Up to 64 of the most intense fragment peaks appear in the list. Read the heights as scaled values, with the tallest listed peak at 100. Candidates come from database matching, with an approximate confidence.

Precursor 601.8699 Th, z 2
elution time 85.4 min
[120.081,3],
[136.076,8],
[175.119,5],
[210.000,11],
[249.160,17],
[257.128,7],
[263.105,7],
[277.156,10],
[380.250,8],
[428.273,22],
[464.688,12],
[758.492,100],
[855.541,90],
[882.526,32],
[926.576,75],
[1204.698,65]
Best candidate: YLAPPFIILR
Reliability: 90%
Runners-up: nothing close
Modified residues: none | Formula: C61H95N13O12 | Theoretical neutral mass: 1201.7223 Da | Bond coverage: 4 of 9 | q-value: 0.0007 | Taxon: Chlamydomonas reinhardtii | Precursor neutral mass: 1201.725 Da | Order not shown by the fragments: Y1-L2, P5-L9
Peak identities:
imm. F 120.081
imm. Y 136.076
y1+ 175.119
a2+ 249.160
b2+ 277.156
y7++ 428.273
y6+ 758.492
y7+ 855.541
y8+ 926.576

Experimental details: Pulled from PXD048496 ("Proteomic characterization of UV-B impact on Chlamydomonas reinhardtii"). Taxon: Chlamydomonas reinhardtii. Recorded for this sample: material: cells, membrane-enriched pellet; treatment: UV-B; time: 16 h; medium: High Salt Medium. Protease for the digest: trypsin. Spectrometer: Q Exactive HF.